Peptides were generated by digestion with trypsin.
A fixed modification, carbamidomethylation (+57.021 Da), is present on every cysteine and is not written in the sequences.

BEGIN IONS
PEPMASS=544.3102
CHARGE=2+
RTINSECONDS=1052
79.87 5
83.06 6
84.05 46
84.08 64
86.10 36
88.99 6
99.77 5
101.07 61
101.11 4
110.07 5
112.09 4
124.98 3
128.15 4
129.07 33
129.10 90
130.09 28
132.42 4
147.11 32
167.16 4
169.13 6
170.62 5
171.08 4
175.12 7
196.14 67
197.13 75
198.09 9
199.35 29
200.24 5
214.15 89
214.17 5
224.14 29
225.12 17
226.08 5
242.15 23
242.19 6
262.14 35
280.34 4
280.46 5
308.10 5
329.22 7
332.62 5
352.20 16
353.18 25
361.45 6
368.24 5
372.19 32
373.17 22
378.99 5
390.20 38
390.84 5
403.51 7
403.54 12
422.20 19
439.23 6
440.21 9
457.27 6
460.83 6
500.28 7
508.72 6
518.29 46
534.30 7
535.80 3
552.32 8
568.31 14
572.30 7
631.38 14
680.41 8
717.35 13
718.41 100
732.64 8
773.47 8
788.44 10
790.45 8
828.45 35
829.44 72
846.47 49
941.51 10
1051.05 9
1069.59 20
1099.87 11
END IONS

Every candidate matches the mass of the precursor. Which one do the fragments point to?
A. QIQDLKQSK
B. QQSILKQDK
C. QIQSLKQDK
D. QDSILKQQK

Candidate C: QIQSLKQDK. Matched b and y ion counts: 5 for A, 6 for B, 9 for C and 2 for D.

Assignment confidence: very high, 99%
Identified fragments:
| m/z | ion |
|---|---|
| 84.05 | imm Q-NH3 |
| 84.08 | imm K-NH3 |
| 86.10 | imm L/I |
| 101.07 | a1 |
| 101.11 | imm K |
| 129.10 | y1-H2O |
| 130.09 | y1-NH3 |
| 147.11 | y1 |
| 214.15 | a2 |
| 224.14 | b2-H2O |
| 225.12 | b2-NH3 |
| 242.15 | b2 |
| 242.19 | int. LK |
| 262.14 | y2 |
| 329.22 | int. SLK |
| 352.20 | b3-H2O |
| 353.18 | b3-NH3 |
| 372.19 | y3-H2O |
| 373.17 | y3-NH3 |
| 390.20 | y3 |
| 439.23 | b4-H2O |
| 440.21 | b4-NH3 |
| 457.27 | int. QSLK |
| 500.28 | y4-H2O |
| 518.29 | y4 |
| 552.32 | b5-H2O |
| 631.38 | y5 |
| 680.41 | b6-H2O |
| 718.41 | y6 |
| 828.45 | y7-H2O |
| 829.44 | y7-NH3 |
| 846.47 | y7 |
| 941.51 | b8 |